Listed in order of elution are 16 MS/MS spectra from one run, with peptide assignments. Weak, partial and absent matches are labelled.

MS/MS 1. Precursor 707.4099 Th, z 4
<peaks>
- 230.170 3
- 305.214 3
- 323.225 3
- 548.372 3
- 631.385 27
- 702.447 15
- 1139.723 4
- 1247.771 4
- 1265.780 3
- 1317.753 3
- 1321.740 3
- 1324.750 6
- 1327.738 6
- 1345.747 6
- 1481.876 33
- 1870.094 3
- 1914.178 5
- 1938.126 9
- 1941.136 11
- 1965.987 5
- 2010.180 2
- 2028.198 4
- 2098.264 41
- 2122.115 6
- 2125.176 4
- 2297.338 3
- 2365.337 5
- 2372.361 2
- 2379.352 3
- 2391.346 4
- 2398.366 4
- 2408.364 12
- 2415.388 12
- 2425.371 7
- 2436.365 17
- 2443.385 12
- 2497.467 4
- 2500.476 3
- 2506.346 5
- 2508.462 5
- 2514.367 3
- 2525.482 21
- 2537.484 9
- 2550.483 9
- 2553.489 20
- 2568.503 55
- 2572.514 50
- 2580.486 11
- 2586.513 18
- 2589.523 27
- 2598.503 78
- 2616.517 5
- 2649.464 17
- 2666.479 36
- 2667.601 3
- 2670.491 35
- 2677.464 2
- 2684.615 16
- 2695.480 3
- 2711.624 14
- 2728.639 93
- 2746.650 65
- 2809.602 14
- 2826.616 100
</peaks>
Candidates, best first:
1. (+304.21)-RTS(+79.97)PSK(+304.21)PSSAPALRPGPK(+304.21) [80%]
2. (+304.21)-RT(+79.97)SPSK(+304.21)PSSAPALRPGPK(+304.21) [5%]
These differ only in where the modification sits.
Neutral mass: 2825.610 Da
Annotation (first sequence): 305.21 is whole tag, 548.37 is y2+, 631.39 is b3-H3PO4+, 702.45 is y4+, 1139.72 is y8+, 1247.77 is b6-H3PO4+, 1317.75 is a6+, 1327.74 is b6-H2O+, 1345.75 is b6+, 1481.88 is y12+, 1914.18 is y13+, 2098.26 is y15+, 2125.18 is b14+, 2826.62 is p+

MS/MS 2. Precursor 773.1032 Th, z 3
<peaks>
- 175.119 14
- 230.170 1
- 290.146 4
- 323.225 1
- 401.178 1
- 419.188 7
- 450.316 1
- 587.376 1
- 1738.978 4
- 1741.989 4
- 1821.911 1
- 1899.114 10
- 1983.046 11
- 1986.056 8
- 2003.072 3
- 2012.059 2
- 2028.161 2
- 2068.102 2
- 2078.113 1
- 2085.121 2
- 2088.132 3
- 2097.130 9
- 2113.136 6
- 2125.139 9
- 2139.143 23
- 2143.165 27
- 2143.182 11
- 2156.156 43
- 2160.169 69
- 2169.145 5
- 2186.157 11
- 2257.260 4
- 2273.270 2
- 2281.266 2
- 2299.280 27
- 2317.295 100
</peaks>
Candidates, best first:
1. (+304.21)-K(+304.21)TSFGSLK(+304.21)DEDR with a sodium ion in place of a proton (+21.982 Da); the site is not settled [40%]
Neutral mass: 2316.288 Da
Annotation: 175.12 is y1+, 290.15 is y2+, 401.18 is y3-H2O+, 419.19 is y3+, 1899.11 is b9+, 2028.16 is b10+, 2143.18 is b11+, 2317.30 is p+

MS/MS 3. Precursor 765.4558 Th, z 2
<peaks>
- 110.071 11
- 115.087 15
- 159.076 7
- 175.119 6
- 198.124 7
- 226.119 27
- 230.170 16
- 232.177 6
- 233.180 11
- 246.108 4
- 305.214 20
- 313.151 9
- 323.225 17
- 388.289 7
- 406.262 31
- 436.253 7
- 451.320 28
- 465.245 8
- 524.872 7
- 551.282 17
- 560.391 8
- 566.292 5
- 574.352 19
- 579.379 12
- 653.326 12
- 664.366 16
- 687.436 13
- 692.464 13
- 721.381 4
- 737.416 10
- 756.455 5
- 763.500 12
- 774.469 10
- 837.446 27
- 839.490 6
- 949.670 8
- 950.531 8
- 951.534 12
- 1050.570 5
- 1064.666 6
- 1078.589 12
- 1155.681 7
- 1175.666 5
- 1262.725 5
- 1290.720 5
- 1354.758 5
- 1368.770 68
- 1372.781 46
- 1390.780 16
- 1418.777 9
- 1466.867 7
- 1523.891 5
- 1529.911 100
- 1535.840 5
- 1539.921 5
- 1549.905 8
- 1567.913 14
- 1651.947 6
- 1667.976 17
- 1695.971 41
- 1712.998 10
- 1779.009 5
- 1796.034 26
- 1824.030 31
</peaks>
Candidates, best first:
1. (+304.21)-C(+57.02)TSLALQK(+304.21) isolated at M+1 [99%]
Bond coverage: 7 of 7 | Neutral mass: 1528.897 Da (M+1 peak)
Annotation: 305.21 is whole tag, 451.32 is y1+, 465.25 is b1+, 566.29 is b2+, 579.38 is y2+, 653.33 is b3+, 692.46 is y3+, 763.50 is y4+, 837.45 is b5+, 950.53 is b6+, 951.53 is b6+ 13C, 1064.67 is y7+, 1078.59 is b7+

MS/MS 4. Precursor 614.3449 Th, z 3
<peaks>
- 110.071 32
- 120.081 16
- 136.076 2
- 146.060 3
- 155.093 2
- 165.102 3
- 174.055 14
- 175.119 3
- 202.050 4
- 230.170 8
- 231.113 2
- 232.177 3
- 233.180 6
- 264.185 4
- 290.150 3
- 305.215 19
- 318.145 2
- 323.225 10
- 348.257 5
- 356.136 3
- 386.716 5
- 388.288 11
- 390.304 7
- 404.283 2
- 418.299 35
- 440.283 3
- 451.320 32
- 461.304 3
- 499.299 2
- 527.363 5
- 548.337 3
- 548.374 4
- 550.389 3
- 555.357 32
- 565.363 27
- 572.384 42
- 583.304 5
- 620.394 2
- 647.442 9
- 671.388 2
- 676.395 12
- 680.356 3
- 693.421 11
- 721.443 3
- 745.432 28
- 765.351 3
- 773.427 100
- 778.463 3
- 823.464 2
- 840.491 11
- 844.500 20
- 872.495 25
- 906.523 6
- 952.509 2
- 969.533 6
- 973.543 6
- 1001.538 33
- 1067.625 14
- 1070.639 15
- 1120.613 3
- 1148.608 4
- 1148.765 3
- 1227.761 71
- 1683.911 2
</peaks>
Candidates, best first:
1. (+304.21)-LHW(+31.99)VEFQNK(+304.21) [90%]
Bond coverage: 8 of 8 | Neutral mass: 1840.013 Da
Annotation: 110.07 is immonium H, 120.08 is immonium F, 290.15 is int(W(+31.99)V-CO), 305.22 is whole tag, 318.15 is int(W(+31.99)V), 356.14 is int(HW(+31.99)), 390.30 is a1+, 418.30 is b1+, 451.32 is y1+, 527.36 is a2+, 548.34 is y2-NH3+, 555.36 is b2+, 565.36 is y2+, 676.40 is y3-NH3+, 693.42 is y3+, 745.43 is a3+, 773.43 is b3+, 823.46 is y4-NH3+, 840.49 is y4+, 844.50 is a4+, 872.50 is b4+, 952.51 is y5-NH3+, 969.53 is y5+, 973.54 is a5+, 1001.54 is b5+, 1120.61 is a6+, 1148.61 is b6+

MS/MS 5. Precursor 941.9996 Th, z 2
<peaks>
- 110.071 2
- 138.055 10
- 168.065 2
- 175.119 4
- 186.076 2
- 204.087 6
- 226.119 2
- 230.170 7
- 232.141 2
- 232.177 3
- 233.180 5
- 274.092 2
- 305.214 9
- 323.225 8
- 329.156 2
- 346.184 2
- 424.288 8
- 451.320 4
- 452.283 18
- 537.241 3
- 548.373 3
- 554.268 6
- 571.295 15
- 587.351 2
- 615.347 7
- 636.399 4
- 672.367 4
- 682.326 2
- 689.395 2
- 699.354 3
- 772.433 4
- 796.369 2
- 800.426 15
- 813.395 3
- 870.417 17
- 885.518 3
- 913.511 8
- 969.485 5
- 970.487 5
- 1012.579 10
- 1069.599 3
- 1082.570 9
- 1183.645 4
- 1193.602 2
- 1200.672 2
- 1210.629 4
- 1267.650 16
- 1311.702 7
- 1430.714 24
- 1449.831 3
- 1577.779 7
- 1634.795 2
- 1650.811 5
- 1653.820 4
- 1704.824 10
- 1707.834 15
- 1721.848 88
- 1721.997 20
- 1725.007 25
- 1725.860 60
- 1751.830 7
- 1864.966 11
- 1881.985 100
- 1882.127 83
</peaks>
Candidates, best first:
1. (+304.21)-FYGQLVGNQPQNGR isolated at M+1 [99%]
Bond coverage: 12 of 13 | Neutral mass: 1881.985 Da (M+1 peak)
Annotation: 175.12 is y1+, 232.14 is y2+, 305.21 is whole tag, 329.16 is y3-NH3+, 346.18 is y3+, 424.29 is a1+, 452.28 is b1+, 554.27 is y5-NH3+, 571.30 is y5+, 587.35 is a2+, 615.35 is b2+, 672.37 is b3+, 682.33 is y6-NH3+, 699.35 is y6+, 772.43 is a4+, 796.37 is y7-NH3+, 800.43 is b4+, 813.40 is y7+, 870.42 is y8+, 885.52 is a5+, 913.51 is b5+, 969.49 is y9+, 970.49 is y9+ 13C, 1012.58 is b6+, 1069.60 is b7+, 1082.57 is y10+, 1183.65 is b8+, 1193.60 is y11-NH3+, 1210.63 is y11+, 1267.65 is y12+, 1311.70 is b9+, 1430.71 is y13+, 1881.99 is p+

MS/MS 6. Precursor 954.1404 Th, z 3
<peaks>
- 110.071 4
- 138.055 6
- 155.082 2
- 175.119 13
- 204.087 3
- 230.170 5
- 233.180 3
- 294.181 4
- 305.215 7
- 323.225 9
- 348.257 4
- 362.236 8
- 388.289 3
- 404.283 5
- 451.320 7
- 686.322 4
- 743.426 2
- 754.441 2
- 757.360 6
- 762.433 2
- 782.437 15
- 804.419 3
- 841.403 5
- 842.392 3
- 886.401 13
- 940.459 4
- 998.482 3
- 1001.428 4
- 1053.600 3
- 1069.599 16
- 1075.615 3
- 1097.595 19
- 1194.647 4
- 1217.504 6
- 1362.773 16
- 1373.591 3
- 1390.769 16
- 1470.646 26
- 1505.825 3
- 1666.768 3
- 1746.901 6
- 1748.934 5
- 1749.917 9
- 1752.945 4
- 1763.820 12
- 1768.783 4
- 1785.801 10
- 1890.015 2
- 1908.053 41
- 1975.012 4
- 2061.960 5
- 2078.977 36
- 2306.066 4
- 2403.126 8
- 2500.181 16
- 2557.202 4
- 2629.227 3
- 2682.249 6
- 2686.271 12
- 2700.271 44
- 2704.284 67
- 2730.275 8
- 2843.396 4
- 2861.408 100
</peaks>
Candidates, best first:
1. (+304.21)-GPPPEPPVPPVPGVSEDEAGGPGGADR and a sodium ion in place of a proton (+21.982 Da), position not fixed by the fragments [90%]
Neutral mass: 2859.399 Da
Annotation: 175.12 is y1+, 294.18 is int(PPV), 305.22 is whole tag, 362.24 is b1+, 686.32 is y8+, 757.36 is y9+, 804.42 is b5+, 886.40 is y10+, 1001.43 is y11+, 1069.60 is a8+, 1097.60 is b8+, 1194.65 is b9+, 1217.50 is y13+, 1362.77 is a11+, 1373.59 is y15+, 1390.77 is b11+, 1470.65 is y16+, 1666.77 is y18+, 1763.82 is y19+, 1975.01 is b17+, 2686.27 is b26+

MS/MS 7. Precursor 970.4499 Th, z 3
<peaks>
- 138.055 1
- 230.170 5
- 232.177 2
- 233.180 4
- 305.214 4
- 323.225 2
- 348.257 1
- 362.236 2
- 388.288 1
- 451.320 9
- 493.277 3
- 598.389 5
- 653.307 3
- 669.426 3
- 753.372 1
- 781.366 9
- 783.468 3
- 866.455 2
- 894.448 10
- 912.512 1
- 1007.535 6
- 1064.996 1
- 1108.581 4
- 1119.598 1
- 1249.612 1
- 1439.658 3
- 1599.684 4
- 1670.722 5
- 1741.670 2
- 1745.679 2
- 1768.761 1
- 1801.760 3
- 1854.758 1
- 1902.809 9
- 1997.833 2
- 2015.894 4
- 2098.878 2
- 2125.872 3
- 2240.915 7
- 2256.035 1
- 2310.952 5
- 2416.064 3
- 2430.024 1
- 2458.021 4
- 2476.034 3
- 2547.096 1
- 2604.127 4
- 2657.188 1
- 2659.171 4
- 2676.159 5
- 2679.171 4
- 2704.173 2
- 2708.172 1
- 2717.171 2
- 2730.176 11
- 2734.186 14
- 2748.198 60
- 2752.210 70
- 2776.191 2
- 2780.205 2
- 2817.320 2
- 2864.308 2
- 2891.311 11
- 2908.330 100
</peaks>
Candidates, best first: no confident match
Neutral mass: 2908.328 Da

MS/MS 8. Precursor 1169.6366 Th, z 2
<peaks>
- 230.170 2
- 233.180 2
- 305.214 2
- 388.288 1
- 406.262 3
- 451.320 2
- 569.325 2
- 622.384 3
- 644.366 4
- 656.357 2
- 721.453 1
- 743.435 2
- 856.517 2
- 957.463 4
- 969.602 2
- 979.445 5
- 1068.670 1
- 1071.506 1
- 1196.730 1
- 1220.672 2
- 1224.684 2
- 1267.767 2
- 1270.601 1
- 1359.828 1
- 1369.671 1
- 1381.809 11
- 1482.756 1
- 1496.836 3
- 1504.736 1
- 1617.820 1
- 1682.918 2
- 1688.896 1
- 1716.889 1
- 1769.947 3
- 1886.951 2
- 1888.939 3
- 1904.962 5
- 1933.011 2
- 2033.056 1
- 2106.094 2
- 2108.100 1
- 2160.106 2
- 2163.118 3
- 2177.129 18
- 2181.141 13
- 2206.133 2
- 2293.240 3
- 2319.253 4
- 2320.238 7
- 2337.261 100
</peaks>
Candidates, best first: unknown
Neutral mass: 2337.259 Da

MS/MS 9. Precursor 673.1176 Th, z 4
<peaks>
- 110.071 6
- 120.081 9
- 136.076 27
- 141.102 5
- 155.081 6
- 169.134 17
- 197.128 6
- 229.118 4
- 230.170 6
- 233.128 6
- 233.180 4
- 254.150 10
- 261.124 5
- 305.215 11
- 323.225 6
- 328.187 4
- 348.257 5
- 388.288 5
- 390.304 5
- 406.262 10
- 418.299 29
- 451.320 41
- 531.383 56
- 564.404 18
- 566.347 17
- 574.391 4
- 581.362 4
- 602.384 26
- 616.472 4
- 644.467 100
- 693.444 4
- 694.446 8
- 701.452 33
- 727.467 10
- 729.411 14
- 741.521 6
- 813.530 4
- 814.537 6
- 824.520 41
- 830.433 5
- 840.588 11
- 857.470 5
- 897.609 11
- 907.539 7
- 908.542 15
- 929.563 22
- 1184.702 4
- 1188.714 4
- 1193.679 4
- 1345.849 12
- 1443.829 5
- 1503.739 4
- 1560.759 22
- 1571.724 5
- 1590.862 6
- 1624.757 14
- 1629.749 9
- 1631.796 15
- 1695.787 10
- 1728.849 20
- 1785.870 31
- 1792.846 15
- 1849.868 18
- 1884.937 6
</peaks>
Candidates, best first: no reliable match
Neutral mass: 2688.441 Da

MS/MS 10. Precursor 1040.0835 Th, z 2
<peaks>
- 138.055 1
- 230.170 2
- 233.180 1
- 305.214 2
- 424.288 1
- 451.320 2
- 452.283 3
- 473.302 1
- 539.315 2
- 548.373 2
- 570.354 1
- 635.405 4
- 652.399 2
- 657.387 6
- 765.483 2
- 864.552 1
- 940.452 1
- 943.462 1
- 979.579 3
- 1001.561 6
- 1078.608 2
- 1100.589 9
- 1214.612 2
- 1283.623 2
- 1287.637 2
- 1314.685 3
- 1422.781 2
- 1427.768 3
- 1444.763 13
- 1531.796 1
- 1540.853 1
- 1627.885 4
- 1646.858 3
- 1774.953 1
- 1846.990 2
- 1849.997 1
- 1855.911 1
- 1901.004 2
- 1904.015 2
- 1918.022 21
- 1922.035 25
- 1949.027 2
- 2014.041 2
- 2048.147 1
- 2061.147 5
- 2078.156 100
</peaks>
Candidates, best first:
1. (+304.21)-FSLLVDSQLDSPK(+304.21), carrying a sodium ion in place of a proton (+21.982 Da) at an undetermined site [90%]
Neutral mass: 2078.152 Da
Annotation: 305.21 is whole tag, 424.29 is a1+, 451.32 is y1+, 452.28 is b1+, 539.32 is b2+, 548.37 is y2+, 635.41 is y3+, 652.40 is b3+, 765.48 is b4+, 864.55 is b5+, 1001.56 is b6+, 1078.61 is y7+, 1314.69 is y9+, 1427.77 is y10+, 1444.76 is b10+, 1531.80 is b11+, 1540.85 is y11+, 1627.89 is y12+

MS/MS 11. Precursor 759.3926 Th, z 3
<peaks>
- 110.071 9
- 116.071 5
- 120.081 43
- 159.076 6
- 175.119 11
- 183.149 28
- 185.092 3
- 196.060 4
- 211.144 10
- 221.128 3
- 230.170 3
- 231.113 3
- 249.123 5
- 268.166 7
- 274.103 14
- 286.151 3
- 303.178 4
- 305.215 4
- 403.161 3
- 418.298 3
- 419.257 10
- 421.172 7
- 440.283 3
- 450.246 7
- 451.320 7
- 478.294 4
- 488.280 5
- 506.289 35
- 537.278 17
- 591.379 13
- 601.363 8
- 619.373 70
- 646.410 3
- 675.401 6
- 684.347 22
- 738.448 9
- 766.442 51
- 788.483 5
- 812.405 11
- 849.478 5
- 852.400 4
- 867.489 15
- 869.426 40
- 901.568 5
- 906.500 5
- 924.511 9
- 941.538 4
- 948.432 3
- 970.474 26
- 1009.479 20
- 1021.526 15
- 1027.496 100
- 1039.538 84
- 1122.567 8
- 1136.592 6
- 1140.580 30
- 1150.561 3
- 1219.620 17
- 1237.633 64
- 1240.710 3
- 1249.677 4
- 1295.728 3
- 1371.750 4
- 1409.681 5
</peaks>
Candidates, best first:
1. (+304.21)-NSLFTGDPLGTGQFSFQR [99%]
Bond coverage: 17 of 17 | Neutral mass: 2275.156 Da
Annotation: 120.08 is immonium F, 159.08 is int(TG), 175.12 is y1+, 183.15 is int(PL-CO), 211.14 is int(PL), 221.13 is int(FT-CO), 231.11 is int(FT-H2O), 249.12 is int(FT), 268.17 is int(PLG), 274.10 is int(TGD), 286.15 is y2-NH3+, 303.18 is y2+, 305.22 is whole tag, 419.26 is b1+, 421.17 is int(FTGD), 450.25 is y3+, 478.29 is a2+, 488.28 is b2-H2O+, 506.29 is b2+, 537.28 is y4+, 591.38 is a3+, 601.36 is b3-H2O+, 619.37 is b3+, 684.35 is y5+, 738.45 is a4+, 766.44 is b4+, 812.41 is y6+, 849.48 is b5-H2O+, 852.40 is y7-NH3+, 867.49 is b5+, 869.43 is y7+, 906.50 is b6-H2O+, 924.51 is b6+, 970.47 is y8+, 1009.48 is y9-H2O+, 1021.53 is b7-H2O+, 1027.50 is y9+, 1039.54 is b7+, 1122.57 is y10-H2O+, 1136.59 is b8+, 1140.58 is y10+, 1219.62 is y11-H2O+, 1237.63 is y11+, 1249.68 is b9+, 1409.68 is y13+

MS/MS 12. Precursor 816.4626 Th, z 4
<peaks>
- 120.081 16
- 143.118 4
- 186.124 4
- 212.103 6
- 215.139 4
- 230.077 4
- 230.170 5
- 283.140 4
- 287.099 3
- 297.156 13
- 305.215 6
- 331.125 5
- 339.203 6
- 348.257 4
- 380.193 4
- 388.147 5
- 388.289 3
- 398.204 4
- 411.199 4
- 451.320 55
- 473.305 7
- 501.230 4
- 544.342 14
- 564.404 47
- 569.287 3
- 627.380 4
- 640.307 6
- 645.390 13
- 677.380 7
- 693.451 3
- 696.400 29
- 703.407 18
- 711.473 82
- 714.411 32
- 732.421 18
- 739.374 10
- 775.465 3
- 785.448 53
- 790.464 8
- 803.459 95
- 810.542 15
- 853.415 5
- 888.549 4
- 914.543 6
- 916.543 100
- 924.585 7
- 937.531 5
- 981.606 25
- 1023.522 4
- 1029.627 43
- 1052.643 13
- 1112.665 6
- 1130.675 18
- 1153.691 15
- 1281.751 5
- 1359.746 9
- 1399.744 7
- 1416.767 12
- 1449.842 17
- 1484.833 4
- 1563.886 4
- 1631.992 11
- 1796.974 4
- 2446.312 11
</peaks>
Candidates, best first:
1. (+304.21)-PAATSAIITNDGIGINPAQTAGNVFLK(+304.21) [98%]
Bond coverage: 21 of 26 | Neutral mass: 3261.821 Da
Annotation: 120.08 is immonium F, 212.10 is int(NP), 215.14 is int(IT), 230.08 is int(ND), 283.14 is int(NPA), 287.10 is int(NDG), 297.16 is int(PAQ), 305.22 is whole tag, 331.13 is int(TND), 388.15 is int(TNDG), 398.20 is int(PAQT), 411.20 is int(NPAQ), 451.32 is y1+, 473.31 is b2+, 544.34 is b3+, 564.40 is y2+, 627.38 is b4-H2O+, 645.39 is b4+, 711.47 is y3+, 714.41 is b5-H2O+, 732.42 is b5+, 775.47 is a6+, 785.45 is b6-H2O+, 803.46 is b6+, 810.54 is y4+, 888.55 is a7+, 916.54 is b7+, 924.59 is y5+, 981.61 is y6+, 1029.63 is b8+, 1052.64 is y7+, 1112.67 is b9-H2O+, 1130.68 is b9+, 1153.69 is y8+, 1281.75 is y9+, 1359.75 is b11+, 1399.74 is b12-NH3+, 1416.77 is b12+, 1449.84 is y11+, 1563.89 is y12+, 1796.97 is b16-NH3+

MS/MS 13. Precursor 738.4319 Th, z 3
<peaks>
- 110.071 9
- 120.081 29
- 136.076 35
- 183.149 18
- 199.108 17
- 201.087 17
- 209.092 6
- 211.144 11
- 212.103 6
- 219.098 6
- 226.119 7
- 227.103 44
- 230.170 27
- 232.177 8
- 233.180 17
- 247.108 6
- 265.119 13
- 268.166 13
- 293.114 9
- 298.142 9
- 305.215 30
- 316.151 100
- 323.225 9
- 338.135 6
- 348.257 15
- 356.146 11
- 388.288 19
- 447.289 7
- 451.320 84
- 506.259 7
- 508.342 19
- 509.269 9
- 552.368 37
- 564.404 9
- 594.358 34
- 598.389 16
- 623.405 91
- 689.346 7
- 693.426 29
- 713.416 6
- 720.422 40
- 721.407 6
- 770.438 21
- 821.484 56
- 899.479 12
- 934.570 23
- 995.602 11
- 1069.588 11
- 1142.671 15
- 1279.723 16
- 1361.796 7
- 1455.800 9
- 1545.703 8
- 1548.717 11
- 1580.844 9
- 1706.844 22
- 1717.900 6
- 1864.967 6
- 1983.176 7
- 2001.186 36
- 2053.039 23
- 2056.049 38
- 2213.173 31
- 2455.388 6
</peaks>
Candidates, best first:
1. (+304.21)-AAFVQIPIGLEGDFK(+304.21) [99%]
Bond coverage: 11 of 14 | Neutral mass: 2212.274 Da
Annotation: 120.08 is immonium F, 268.17 is int(PIG), 305.22 is whole tag, 348.26 is a1+, 447.29 is b2+, 451.32 is y1+, 594.36 is b3+, 598.39 is y2+, 693.43 is b4+, 713.42 is y3+, 770.44 is y4+, 821.48 is b5+, 899.48 is y5+, 934.57 is b6+, 1069.59 is y7+, 1279.72 is y9+

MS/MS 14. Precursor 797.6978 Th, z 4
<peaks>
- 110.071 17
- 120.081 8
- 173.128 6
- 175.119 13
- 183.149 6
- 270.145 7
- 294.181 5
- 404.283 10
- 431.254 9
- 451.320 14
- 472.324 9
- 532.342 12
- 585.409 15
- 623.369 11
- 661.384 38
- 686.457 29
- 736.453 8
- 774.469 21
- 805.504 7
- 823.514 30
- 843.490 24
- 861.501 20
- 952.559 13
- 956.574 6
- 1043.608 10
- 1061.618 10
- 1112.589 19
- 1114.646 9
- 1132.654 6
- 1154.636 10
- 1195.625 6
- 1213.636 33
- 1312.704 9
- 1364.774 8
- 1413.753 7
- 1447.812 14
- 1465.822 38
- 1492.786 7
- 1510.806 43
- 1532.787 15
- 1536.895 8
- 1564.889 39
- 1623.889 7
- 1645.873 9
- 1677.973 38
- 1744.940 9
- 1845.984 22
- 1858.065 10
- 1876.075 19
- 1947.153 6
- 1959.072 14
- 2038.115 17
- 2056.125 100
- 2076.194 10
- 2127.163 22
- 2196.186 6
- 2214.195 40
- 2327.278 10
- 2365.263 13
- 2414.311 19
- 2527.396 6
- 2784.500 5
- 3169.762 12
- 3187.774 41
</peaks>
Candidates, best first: unidentified
Neutral mass: 3186.762 Da

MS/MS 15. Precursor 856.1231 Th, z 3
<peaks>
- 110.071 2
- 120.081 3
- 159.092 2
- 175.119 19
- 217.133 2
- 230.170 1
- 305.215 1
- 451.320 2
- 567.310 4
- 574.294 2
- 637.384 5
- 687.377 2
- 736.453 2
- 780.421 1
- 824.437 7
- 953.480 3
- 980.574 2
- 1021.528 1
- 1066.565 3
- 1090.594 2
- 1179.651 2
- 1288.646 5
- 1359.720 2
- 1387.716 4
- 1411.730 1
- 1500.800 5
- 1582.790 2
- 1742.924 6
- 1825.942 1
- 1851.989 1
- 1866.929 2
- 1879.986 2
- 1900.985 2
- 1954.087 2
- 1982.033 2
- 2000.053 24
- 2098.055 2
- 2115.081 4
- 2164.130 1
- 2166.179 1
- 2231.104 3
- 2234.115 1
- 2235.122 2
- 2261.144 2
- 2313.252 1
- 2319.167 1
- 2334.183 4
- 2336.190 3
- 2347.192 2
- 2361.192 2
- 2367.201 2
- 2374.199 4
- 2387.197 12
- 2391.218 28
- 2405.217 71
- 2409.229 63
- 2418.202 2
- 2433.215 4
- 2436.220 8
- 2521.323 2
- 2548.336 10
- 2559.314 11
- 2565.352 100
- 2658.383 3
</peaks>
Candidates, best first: unassigned
Neutral mass: 2565.347 Da

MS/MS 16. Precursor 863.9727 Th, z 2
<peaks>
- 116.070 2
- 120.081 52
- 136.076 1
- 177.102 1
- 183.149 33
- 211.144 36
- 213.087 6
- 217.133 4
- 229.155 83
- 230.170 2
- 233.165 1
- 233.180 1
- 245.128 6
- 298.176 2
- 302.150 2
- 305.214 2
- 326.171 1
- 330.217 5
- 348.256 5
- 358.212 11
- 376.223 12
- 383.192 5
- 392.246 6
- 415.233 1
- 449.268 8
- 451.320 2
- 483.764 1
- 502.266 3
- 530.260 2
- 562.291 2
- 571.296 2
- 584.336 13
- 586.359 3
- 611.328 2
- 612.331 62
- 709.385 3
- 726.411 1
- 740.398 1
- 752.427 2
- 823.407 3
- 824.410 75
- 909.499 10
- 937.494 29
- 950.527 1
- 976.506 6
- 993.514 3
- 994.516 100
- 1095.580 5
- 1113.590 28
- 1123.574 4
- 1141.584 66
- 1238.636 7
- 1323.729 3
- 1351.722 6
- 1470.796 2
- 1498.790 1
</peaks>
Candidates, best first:
1. (+304.21)-SGYPDIGFPLFPL [99%]
Bond coverage: 11 of 12 | Neutral mass: 1725.931 Da
Annotation: 120.08 is immonium F, 136.08 is immonium Y, 211.14 is y2-H2O+, 213.09 is int(PD), 217.13 is int(FP-CO), 229.16 is y2+, 245.13 is int(FP), 302.15 is int(GFP), 305.21 is whole tag, 326.17 is int(PDI), 358.21 is y3-H2O+, 376.22 is y3+, 383.19 is int(PDIG), 392.25 is b1+, 415.23 is int(IGFP), 449.27 is b2+, 530.26 is int(PDIGF), 584.34 is a3+, 586.36 is y5+, 612.33 is b3+, 709.39 is b4+, 824.41 is b5+, 909.50 is a6+, 937.49 is b6+, 976.51 is b7-H2O+, 994.52 is b7+, 1113.59 is a8+, 1123.57 is b8-H2O+, 1141.58 is b8+, 1238.64 is b9+, 1323.73 is a10+, 1351.72 is b10+, 1470.80 is a11+, 1498.79 is b11+

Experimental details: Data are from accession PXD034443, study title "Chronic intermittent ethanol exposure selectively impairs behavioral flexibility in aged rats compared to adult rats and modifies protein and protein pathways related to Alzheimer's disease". Sample origin: Rattus norvegicus. Experimental condition: material: hippocampus; time: aged (70 weeks old at start); tmt mix: ethanol gavage and water gavage rats; fraction: 12. Peptides were generated by digestion with trypsin. Data were collected on Q Exactive HF.